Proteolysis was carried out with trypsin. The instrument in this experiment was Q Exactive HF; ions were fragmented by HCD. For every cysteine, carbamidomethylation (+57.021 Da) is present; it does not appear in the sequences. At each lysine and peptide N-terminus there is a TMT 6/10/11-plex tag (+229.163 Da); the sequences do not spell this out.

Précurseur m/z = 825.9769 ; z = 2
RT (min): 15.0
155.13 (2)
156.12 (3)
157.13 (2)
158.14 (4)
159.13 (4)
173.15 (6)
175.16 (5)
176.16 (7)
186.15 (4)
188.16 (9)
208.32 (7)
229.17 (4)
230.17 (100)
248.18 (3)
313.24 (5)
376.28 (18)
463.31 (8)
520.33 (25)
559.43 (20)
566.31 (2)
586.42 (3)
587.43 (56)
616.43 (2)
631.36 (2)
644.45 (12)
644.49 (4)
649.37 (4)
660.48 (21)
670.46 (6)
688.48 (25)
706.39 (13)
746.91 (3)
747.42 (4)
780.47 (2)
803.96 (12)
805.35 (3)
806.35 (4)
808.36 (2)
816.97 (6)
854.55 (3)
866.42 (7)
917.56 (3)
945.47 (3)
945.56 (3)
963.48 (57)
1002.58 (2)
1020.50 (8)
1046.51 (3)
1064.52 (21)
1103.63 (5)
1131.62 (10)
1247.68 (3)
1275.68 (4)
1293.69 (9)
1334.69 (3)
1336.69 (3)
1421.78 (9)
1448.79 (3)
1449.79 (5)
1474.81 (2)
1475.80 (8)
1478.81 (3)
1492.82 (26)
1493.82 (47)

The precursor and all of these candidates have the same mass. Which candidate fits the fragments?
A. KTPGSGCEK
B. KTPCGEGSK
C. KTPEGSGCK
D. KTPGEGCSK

Option B.

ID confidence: firm
Peak labels: 230.17 [intact tag] | 376.28 [y1] | 463.31 [y2] | 520.33 [y3] | 559.43 [a1] | 566.31 [b6++] | 587.43 [b1] | 631.36 [y4-H2O] | 649.37 [y4] | 660.48 [a2] | 670.46 [b2-H2O] | 688.48 [b2] | 706.39 [y5] | 816.97 [p-H2O++] | 866.42 [y6] | 917.56 [a4] | 945.47 [y7-H2O] | 945.56 [b4] | 963.48 [y7] | 1002.58 [b5] | 1046.51 [y8-H2O] | 1064.52 [y8] | 1103.63 [a6] | 1131.62 [b6] | 1247.68 [a8] | 1275.68 [b8]